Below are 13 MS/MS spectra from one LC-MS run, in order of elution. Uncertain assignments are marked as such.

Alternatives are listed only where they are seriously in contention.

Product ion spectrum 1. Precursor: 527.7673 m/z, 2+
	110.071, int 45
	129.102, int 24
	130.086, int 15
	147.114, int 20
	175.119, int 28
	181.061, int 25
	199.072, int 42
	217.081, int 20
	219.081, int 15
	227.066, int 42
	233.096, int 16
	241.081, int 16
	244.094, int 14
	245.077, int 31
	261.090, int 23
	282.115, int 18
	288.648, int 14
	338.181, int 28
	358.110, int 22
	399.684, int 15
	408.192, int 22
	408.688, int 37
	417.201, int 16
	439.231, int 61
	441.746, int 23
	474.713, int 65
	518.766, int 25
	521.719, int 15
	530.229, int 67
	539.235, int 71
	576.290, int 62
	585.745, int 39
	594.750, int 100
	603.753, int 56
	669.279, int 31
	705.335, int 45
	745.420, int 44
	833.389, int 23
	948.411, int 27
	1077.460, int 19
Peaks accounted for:
- y1 +K, 147.11
- y9, 745.42
- y10^2+ +H, 441.75
- y1-H2O, 129.10
- y1-NH3, 130.09
- a3, 282.12
- p-H2O^2+, 518.77
- imm. H, 110.07
Best match: N[Deamidated]GHGAASAAGLK, likely
Neutral mass: 1053.520 Da

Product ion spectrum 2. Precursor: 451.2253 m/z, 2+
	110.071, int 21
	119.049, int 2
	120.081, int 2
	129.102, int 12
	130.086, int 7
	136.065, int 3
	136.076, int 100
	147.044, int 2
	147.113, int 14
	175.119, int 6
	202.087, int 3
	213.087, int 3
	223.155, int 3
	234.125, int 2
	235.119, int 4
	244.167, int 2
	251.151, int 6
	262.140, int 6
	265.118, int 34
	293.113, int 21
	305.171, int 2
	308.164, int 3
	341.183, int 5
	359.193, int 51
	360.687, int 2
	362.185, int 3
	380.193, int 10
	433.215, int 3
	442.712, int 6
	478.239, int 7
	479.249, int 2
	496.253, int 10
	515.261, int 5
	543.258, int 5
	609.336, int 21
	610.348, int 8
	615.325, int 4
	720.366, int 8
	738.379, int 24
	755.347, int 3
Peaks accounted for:
- y1 +K, 147.11
- y2 +D, 262.14
- y3 +P, 359.19
- y4 +H, 496.25
- y5 +L, 609.34
- y5^2+, 305.17
- y6 +E, 738.38
- b2 +YE, 293.11
- b4 +LH, 543.26
- y1-H2O, 129.10
- y1-NH3, 130.09
- y3-H2O, 341.18
- y4-H2O, 478.24
- y6-H2O, 720.37
- y6-H2O^2+, 360.69
- a2, 265.12
- a4, 515.26
- p-NH3^2+, 442.71
- int. PD, 213.09
- int. LH-CO, 223.16
- int. HP, 235.12
- int. LH, 251.15
- int. ELH-H2O, 362.19
- int. ELH, 380.19
- imm. H, 110.07
- imm. Y, 136.08
Best match: YELHPDK, near certain
Matched intensity: 89%
Neutral mass: 900.436 Da

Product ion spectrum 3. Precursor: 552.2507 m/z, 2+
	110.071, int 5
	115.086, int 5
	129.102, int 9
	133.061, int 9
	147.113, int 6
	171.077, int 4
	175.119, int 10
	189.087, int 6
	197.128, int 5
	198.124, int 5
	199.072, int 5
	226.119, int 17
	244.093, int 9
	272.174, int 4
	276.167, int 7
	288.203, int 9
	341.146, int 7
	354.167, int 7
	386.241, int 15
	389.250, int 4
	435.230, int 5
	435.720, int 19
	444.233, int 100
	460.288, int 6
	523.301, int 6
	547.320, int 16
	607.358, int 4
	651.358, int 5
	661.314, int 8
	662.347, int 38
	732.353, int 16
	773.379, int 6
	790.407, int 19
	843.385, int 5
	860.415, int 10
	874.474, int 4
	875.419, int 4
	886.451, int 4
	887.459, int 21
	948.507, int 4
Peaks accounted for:
- y1 +R, 175.12
- y2 +L, 288.20
- y5 +EED, 661.31
- y6 +A, 732.35
- y7 +Q, 860.42
- b2 +DQ, 244.09
- y7-NH3, 843.39
Best match: DQQAEEDLR, very likely
Matched intensity: 15%
Taxon: Mus musculus
Neutral mass: 1102.487 Da

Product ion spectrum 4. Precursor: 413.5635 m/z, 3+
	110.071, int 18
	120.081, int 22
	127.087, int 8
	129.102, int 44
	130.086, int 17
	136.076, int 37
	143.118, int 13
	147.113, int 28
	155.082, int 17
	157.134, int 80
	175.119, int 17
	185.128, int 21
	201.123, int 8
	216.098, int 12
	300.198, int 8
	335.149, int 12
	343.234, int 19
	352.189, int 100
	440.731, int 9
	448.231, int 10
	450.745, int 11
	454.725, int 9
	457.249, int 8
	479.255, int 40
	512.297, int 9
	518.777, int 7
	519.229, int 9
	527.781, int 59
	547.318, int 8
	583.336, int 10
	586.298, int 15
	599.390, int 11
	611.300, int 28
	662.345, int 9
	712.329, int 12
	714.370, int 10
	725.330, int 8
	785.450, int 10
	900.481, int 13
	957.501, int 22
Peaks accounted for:
- y1 +K, 147.11
- y3 +PV, 343.23
- y6 +GAK, 599.39
- y6^2+, 300.20
- y8 +GE, 785.45
- y9 +N[Deamidated], 900.48
- y9^2+, 450.75
- y10 +G, 957.50
- y10^2+, 479.26
- y11^2+ +P, 527.78
- y11^3+, 352.19
- b2 +AL, 185.13
- y1-H2O, 129.10
- y1-NH3, 130.09
- y11-H2O^2+, 518.78
- a2, 157.13
- int. PG-CO, 127.09
- int. PG, 155.08
Best match: ALPGN[Deamidated]GEGAKPVK, near certain
Matched intensity: 64%
Taxon: Mus musculus
Neutral mass: 1237.669 Da

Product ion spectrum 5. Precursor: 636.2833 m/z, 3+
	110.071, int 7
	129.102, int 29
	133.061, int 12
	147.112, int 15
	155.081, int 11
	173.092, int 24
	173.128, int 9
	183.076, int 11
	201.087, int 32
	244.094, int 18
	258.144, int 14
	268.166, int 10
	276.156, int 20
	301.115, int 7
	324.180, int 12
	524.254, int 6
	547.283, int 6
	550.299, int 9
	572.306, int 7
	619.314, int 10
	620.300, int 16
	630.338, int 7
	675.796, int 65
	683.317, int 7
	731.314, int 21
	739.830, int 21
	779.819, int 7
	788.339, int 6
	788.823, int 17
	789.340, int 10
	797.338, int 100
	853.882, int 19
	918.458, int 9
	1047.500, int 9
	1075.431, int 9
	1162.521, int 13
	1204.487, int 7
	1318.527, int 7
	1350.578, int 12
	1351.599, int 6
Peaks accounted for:
- y1 +K, 147.11
- y2 +E, 276.16
- y4 +RD, 547.28
- y7 +ELE, 918.46
- y8 +E, 1047.50
- y8^2+, 524.25
- y9 +D, 1162.52
- y11 +GM, 1350.58
- y11^2+, 675.80
- y12^2+ +Q, 739.83
- y13^2+ +N[Deamidated], 797.34
- y14^2+ +I, 853.88
- b2 +EA, 201.09
- y1-H2O, 129.10
- y2-H2O, 258.14
- y12-NH3^2+, 731.31
- y13-H2O^2+, 788.34
- y13-NH3^2+, 788.82
- b2-H2O, 183.08
- a2, 173.09
- int. N[Deamidated]Q, 244.09
- int. N[Deamidated]QG, 301.12
Best match: EAIN[Deamidated]QGMDEELERDEK, near certain
Matched intensity: 75%
Taxon: Mus musculus
Neutral mass: 1905.828 Da

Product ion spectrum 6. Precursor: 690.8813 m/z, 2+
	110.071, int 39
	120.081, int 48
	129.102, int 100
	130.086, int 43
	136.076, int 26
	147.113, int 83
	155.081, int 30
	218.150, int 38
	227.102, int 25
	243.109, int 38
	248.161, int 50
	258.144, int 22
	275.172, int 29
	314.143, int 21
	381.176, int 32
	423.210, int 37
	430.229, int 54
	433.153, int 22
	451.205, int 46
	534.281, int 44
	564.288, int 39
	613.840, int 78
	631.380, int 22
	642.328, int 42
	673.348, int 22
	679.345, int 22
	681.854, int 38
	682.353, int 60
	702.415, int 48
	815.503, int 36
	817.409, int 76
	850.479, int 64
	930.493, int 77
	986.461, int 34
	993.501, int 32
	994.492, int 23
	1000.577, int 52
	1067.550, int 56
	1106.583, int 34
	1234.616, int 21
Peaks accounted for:
- y1 +K, 147.11
- y2 +Q, 275.17
- y6, 631.38
- y7 +A, 702.42
- y8 +L, 815.50
- y10 +GQ, 1000.58
- y12^2+ +PE, 613.84
- b2 +PG, 155.08
- b4 +PE, 381.18
- b7 +GQL, 679.35
- b11, 993.50
- b12 +L, 1106.58
- y1-H2O, 129.10
- y1-NH3, 130.09
- y2-NH3, 258.14
Best match: PGPEGQLAATALQK, near certain
Matched intensity: 39%
Taxon: Mus musculus
Neutral mass: 1379.748 Da

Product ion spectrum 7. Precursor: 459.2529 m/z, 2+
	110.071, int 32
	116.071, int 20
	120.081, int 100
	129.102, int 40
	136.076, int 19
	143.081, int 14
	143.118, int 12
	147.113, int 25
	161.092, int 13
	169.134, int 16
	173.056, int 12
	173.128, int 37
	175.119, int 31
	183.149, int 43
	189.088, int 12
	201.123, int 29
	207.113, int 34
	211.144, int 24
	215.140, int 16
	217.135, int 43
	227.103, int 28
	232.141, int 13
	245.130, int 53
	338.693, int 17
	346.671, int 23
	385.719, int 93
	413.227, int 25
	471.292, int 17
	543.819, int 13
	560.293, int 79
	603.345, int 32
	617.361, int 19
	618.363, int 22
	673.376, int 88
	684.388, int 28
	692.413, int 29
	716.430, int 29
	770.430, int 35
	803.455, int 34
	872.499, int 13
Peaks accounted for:
- y1 +R, 175.12
- y3 +TH, 413.23
- y4 +F, 560.29
- y5 +L, 673.38
- y6 +P, 770.43
- y6^2+, 385.72
- b2 +FP, 245.13
- a2, 217.14
- int. PL-CO, 183.15
- int. PL, 211.14
- imm. H, 110.07
- imm. F, 120.08
Best match: FPLFTHR, near certain
Matched intensity: 51%
Taxon: Mus musculus
Neutral mass: 916.491 Da

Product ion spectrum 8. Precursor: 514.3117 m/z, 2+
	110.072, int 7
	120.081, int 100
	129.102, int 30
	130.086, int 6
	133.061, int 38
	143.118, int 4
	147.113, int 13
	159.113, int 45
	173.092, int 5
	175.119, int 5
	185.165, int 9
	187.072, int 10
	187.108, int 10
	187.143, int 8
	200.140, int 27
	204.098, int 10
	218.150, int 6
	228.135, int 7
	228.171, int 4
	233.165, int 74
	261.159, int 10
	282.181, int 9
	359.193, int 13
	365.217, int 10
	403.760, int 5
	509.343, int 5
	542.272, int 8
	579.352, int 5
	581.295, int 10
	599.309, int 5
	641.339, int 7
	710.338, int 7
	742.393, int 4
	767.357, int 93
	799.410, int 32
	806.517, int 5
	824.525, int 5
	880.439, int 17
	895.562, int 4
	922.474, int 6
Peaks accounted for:
- y1 +N, 133.06
- y2 +A, 204.10
- b2 +KV, 228.17
- b5 +PAI, 509.34
- b8 +TLT, 824.53
- b9 +A, 895.56
- y2-NH3, 187.07
- b8-H2O, 806.52
- b8-H2O^2+, 403.76
Best match: KVPAITLTAN, likely
Neutral mass: 1026.609 Da

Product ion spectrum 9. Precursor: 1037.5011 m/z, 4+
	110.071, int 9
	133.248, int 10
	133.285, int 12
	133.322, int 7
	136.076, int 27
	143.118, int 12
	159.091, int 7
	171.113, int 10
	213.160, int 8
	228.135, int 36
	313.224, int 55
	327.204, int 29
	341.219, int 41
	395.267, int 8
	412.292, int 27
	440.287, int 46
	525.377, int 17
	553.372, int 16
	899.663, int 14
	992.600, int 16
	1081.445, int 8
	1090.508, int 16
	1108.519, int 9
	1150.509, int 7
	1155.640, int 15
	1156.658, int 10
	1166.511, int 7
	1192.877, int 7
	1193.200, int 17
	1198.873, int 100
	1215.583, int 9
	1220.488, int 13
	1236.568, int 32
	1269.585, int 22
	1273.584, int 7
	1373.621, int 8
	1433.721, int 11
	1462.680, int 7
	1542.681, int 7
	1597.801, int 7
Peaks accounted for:
- y9, 992.60
- y10 +Y, 1155.64
- y12 +YD, 1433.72
- y18^2+, 1108.52
- y20^2+ +N[Deamidated]V, 1215.58
- y29^3+, 1166.51
- y30^3+ +P, 1198.87
- y31^3+ +L, 1236.57
- y32^3+ +V, 1269.59
- b2 +LG, 171.11
- b3 +G, 228.14
- b4 +I, 341.22
- b5 +V, 440.29
- b6 +L, 553.37
- a2, 143.12
- a4, 313.22
- a5, 412.29
- a6, 525.38
- int. IV, 213.16
- int. GGIV, 327.20
- imm. H, 110.07
- imm. Y, 136.08
Best match: LGGIVLPNDGQC[Carbamidomethyl]HLENN[Deamidated]VYTMSHYYDYPSIAHLVQK, long shot; else LGGIVLPNDGQC[Carbamidomethyl]HLEN[Deamidated]NVYTMSHYYDYPSIAHLVQK, long shot; else LGGIVLPN[Deamidated]DGQC[Carbamidomethyl]HLENNVYTMSHYYDYPSIAHLVQK, long shot; else LGGIVLPNDGQC[Carbamidomethyl]HLENNVYTMSHYYDYPSIAHLVQK selected as M+1, long shot
Taxon: Mus musculus
Neutral mass: 4145.975 Da

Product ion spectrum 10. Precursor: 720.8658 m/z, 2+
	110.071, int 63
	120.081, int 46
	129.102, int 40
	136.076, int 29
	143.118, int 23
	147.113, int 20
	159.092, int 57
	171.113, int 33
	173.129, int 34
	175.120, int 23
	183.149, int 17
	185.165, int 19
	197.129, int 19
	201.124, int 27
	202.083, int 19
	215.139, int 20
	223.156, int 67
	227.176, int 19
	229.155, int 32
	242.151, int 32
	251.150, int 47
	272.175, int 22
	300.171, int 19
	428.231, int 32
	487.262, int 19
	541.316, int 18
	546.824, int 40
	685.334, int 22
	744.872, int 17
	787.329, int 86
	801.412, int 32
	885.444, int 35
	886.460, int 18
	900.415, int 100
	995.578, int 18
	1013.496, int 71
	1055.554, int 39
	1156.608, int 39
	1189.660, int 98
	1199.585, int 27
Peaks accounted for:
- y1 +K, 147.11
- y7, 787.33
- y8 +L, 900.42
- y9 +I, 1013.50
- y10 +W, 1199.59
- b3 +GAL, 242.15
- b4 +W, 428.23
- b5 +I, 541.32
- y1-H2O, 129.10
- imm. Y, 136.08
- imm. W, 159.09
Best match: GALWILGEYCSTK, very likely
Matched intensity: 36%
Taxon: Mus musculus
Neutral mass: 1439.717 Da

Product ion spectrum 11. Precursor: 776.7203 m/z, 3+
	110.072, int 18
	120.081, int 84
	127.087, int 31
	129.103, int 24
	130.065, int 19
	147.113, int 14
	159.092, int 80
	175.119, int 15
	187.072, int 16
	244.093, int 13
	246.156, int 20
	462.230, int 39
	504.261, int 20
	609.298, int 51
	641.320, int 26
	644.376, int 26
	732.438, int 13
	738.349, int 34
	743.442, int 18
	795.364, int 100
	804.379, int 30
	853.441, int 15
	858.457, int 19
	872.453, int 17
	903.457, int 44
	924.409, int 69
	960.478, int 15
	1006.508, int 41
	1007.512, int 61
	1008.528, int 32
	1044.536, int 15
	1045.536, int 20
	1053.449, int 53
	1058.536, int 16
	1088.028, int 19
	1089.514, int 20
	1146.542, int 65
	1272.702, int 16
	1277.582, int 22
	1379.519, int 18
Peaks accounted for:
- y1 +K, 147.11
- y6, 732.44
- y12^2+, 738.35
- b10, 853.44
- y1-H2O, 129.10
- a2, 127.09
- imm. H, 110.07
Best match: GPPGHVGPPGPDEC[Carbamidomethyl]EILDIIMK, toss-up
Neutral mass: 2327.139 Da

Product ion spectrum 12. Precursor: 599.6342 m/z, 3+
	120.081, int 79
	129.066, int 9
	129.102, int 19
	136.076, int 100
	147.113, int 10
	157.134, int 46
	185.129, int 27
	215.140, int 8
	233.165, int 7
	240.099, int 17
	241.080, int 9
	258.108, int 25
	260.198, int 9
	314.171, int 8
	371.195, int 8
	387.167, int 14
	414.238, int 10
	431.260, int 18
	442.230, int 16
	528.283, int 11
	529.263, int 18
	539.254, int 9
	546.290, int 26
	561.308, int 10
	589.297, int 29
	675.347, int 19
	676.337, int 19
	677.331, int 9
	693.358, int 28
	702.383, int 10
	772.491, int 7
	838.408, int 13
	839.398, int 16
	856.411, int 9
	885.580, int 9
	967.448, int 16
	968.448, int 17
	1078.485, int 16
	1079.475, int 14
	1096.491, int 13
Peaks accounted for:
- y1 +K, 147.11
- y2 +L, 260.20
- y4 +GN, 431.26
- y5 +D, 546.29
- y6 +F, 693.36
- y7 +Y, 856.41
- y8 +E[Dehydrated], 967.45
- b2 +AL, 185.13
- b3 +E, 314.17
- b4 +Q, 442.23
- b5 +F, 589.30
- b6 +L, 702.38
- y1-H2O, 129.10
- y4-NH3, 414.24
- y5-H2O, 528.28
- y5-NH3, 529.26
- y6-H2O, 675.35
- y6-NH3, 676.34
- y7-H2O, 838.41
- y7-NH3, 839.40
- y9-NH3, 1078.49
- y9-H2O^2+, 539.25
- a2, 157.13
- int. QE[Dehydrated], 240.10
- int. EQ, 258.11
- int. LEQ, 371.20
- imm. F, 120.08
- imm. Y, 136.08
- y8 13C, 968.45
Best match: ALEQFLQE[Dehydrated]YFDGNLK, likely; else ALEQFLQEYFD[Dehydrated]GNLK, long shot
Same sequence; the site is what is uncertain.
Taxon: Mus musculus
Neutral mass: 1795.881 Da

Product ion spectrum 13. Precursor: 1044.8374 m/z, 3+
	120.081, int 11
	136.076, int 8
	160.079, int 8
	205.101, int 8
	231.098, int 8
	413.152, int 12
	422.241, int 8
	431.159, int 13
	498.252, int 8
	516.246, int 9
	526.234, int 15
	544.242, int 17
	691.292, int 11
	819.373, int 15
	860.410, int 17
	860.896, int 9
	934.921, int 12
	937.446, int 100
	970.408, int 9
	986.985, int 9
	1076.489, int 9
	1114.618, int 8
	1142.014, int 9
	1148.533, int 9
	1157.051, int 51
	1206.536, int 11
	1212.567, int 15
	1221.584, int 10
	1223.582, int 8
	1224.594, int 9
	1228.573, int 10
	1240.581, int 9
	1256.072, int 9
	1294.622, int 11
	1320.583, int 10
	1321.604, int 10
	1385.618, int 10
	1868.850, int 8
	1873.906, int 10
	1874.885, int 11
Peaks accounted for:
- y4, 422.24
- y16^2+, 860.41
- y18^2+ +PG, 937.45
- y19^2+ +V, 986.99
- b2 +ET, 231.10
- b12-H2O, 1240.58
- imm. F, 120.08
Best match: ETLASC[Carbamidomethyl]PAVTEVPGPC[Carbamidomethyl]GPEELMDGVIFGAK selected as M+1, toss-up
Neutral mass: 3131.490 Da (M+1 peak)

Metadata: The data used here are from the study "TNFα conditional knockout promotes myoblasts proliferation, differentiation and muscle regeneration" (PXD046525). Species: Mus musculus. Conditions of this sample: material: primary myoblasts; genotype: floxed control (Tnf flox); time: 2 days differentiation; extract: cytoplasmic protein fraction. Proteolysis: trypsin. The peptide ions were fragmented by HCD; the mass spectrometer was Orbitrap Exploris 480.